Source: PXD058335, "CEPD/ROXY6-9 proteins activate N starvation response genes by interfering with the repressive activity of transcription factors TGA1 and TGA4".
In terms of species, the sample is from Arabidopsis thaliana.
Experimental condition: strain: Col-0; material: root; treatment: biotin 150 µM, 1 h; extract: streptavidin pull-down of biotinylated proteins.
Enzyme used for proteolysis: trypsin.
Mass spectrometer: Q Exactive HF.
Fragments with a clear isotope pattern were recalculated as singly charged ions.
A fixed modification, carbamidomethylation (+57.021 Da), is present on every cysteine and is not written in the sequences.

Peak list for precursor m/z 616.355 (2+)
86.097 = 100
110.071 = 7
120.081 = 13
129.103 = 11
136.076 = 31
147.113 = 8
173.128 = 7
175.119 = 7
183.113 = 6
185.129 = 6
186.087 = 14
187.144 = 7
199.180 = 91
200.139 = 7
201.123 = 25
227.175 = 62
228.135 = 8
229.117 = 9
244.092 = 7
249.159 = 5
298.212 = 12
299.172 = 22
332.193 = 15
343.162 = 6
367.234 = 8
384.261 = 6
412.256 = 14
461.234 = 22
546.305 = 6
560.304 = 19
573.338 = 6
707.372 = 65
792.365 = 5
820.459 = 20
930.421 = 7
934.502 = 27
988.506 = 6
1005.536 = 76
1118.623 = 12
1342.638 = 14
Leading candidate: ILANIFVENAK
Confidence in the match: secure, 99%
Modifications: none | Chemical formula: C57H94N14O16 | Calculated mass: 1230.6972 Da | Bond coverage: 9 of 10 | Order taken from the database: N9-A10
Identified fragments:
86.097 = 100 = imm. L/I
110.071 = 7 = none
120.081 = 13 = imm. F
129.103 = 11 = y1-H2O
136.076 = 31 = none
147.113 = 8 = y1
173.128 = 7 = none
175.119 = 7 = none
183.113 = 6 = none
185.129 = 6 = int LA
186.087 = 14 = int AN
187.144 = 7 = none
199.180 = 91 = a2
200.139 = 7 = y2-H2O
201.123 = 25 = y2-NH3
227.175 = 62 = b2
228.135 = 8 = int NI
229.117 = 9 = int VE
244.092 = 7 = int EN
249.159 = 5 = none
298.212 = 12 = b3
299.172 = 22 = int LAN
332.193 = 15 = y3
343.162 = 6 = int VEN
367.234 = 8 = none
384.261 = 6 = a4
412.256 = 14 = b4
461.234 = 22 = y4
546.305 = 6 = none
560.304 = 19 = y5
573.338 = 6 = none
707.372 = 65 = y6
792.365 = 5 = none
820.459 = 20 = y7
930.421 = 7 = none
934.502 = 27 = y8
988.506 = 6 = y9-NH3
1005.536 = 76 = y9
1118.623 = 12 = y10
1342.638 = 14 = none